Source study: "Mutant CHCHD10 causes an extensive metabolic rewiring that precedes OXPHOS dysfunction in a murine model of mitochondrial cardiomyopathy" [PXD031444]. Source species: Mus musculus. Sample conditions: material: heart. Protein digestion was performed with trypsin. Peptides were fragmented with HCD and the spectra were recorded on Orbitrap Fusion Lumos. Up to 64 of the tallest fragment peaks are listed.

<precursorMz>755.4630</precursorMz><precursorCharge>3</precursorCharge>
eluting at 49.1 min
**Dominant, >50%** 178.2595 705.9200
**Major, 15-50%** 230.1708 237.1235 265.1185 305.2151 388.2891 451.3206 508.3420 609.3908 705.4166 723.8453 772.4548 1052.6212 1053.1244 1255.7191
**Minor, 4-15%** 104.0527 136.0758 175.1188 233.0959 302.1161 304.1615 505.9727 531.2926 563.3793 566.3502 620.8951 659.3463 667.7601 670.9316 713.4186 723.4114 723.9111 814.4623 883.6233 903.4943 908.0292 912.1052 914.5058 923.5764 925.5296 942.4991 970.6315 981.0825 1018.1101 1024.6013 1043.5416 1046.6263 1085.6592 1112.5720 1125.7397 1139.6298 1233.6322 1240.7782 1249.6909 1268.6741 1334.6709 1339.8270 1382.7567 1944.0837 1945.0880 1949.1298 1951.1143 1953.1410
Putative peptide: TYVEK[+304.2071]VDELK[+304.2071]K[+304.2071]
P(correct): 99%
PTMs: a TMTpro tag on K5, a TMTpro tag on K10 and a TMTpro tag on K11 | Molecular formula: C85[13C]21H177N17[15N]6O29 | Bond coverage: 7 of 10 | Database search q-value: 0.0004 | Protein match: Acyl-CoA-binding protein (Dbi, P31786) | Position in protein: 73-83 | Taxon: Mus musculus
Identified fragments:
  136.0758 immonium Y
  237.1235 a2+
  265.1185 b2+
  305.2151 tag ion
  451.3206 y1+
  563.3793 y4++
  620.8951 y5++
  883.6233 y2+
  925.5296 b5+
  1024.6013 b6+
  1139.6298 b7+
  1240.7782 y5+
  1268.6741 b8+